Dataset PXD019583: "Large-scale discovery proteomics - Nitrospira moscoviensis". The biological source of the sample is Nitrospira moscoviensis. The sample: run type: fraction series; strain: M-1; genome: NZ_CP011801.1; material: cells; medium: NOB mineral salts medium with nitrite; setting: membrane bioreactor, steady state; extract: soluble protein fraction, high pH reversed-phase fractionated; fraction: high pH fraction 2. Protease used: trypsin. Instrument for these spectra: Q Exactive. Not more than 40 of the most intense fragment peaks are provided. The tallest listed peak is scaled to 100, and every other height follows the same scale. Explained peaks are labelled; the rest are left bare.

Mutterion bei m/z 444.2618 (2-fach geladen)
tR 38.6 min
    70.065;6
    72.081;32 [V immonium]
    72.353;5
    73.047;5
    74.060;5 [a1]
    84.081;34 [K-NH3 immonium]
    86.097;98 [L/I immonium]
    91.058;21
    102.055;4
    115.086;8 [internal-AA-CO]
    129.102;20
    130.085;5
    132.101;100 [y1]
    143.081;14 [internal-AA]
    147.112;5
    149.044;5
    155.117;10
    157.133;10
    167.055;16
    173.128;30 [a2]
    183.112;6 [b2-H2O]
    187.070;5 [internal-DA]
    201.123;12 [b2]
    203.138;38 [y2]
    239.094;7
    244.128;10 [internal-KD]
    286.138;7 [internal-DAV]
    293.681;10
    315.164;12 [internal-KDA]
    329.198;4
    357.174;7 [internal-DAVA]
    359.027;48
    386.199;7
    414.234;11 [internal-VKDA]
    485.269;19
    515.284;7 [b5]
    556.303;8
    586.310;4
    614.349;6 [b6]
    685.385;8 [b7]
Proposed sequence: TVKDAVAAL
Posterior probability: 99%
Modifications: none
Error: -3.8 ppm
Intensity explained: 67%
Measured neutral mass: 886.509 Da